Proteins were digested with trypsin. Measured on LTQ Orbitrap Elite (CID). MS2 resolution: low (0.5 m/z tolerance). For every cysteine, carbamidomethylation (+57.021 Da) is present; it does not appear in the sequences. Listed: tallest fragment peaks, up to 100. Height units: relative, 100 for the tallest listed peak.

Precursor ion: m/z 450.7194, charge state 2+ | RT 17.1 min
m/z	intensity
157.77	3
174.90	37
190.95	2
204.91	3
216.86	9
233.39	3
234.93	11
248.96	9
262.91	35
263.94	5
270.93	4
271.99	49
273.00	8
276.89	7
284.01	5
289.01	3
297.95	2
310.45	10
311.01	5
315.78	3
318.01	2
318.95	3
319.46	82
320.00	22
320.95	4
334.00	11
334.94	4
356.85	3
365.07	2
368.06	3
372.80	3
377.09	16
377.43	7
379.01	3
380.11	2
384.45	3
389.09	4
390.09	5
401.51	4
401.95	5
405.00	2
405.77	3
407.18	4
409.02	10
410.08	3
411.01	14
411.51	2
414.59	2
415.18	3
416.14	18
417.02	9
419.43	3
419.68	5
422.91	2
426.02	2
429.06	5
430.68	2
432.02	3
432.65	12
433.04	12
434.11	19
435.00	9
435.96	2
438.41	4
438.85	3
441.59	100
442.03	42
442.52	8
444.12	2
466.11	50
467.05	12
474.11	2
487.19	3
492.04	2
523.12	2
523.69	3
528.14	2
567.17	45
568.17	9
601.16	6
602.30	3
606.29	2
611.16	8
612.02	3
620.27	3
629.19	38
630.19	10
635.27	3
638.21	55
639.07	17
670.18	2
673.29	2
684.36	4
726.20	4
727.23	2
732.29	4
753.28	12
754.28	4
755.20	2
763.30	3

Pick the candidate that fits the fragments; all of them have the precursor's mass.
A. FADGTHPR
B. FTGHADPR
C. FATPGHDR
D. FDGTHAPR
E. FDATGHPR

E fits best. Compare the matched b and y ions: 11 for A, 8 for B, 8 for C, 10 for D and 17 for E.

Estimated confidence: 99%
Peak annotations: 174.90 [y1]; 234.93 [a2]; 262.91 [b2]; 271.99 [y2]; 319.46 [y6++]; 334.00 [b3]; 377.09 [y7++]; 409.02 [y3]; 410.08 [y3 M+1]; 441.59 [precursor-H2O++]; 466.11 [y4]; 467.05 [y4 M+1]; 474.11 [b5-H2O]; 492.04 [b5]; 567.17 [y5]; 568.17 [y5 M+1]; 611.16 [b6-H2O]; 612.02 [b6-H2O M+1]; 629.19 [b6]; 630.19 [b6 M+1]; 638.21 [y6]; 639.07 [y6 M+1]; 726.20 [b7]; 727.23 [b7 M+1]; 753.28 [y7]; 754.28 [y7 M+1]